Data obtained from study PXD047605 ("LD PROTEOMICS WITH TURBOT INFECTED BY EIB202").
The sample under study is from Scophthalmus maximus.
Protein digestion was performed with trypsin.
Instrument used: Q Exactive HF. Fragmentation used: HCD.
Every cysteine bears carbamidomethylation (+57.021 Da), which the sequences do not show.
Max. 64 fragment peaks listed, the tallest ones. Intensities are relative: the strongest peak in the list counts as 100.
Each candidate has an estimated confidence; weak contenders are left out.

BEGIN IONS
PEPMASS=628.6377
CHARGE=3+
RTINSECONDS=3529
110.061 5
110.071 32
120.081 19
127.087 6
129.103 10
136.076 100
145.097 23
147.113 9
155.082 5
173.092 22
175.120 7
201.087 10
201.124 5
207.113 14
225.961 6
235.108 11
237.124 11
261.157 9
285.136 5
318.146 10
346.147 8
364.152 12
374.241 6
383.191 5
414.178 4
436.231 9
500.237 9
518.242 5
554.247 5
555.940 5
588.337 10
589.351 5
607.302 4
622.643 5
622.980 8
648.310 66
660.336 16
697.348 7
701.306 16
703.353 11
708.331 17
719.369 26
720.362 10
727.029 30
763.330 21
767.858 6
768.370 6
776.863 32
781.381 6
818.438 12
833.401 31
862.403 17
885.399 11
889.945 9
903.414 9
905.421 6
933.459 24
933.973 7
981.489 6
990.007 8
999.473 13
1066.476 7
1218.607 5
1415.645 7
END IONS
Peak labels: [(147.113, "y1"), (261.157, "y2"), (374.241, "y3"), (588.337, "y5"), (719.369, "y6"), (818.438, "y7"), (285.136, "b2"), (414.178, "b3"), (903.414, "b8"), (1066.476, "b9"), (129.103, "y1-H2O"), (554.247, "b5-H2O"), (701.306, "b6-H2O"), (885.399, "b8-H2O"), (622.643, "precursor-H2O+++"), (173.092, "internal EA-CO"), (201.087, "internal EA"), (207.113, "internal SF-CO"), (235.108, "internal SF"), (346.147, "internal VMD"), (110.071, "imm(H)"), (120.081, "imm(F)"), (136.076, "imm(Y)"), (622.980, "precursor-H2O+++ 13C")]
Best hit: FHEASFPSYVMDVINK [99%]
Chemical formula: C87H126N20O25S; Calculated monoisotopic mass: 1882.8924 Da; Precursor error: -0.6 ppm; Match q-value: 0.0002; Observed mass: 1882.891 Da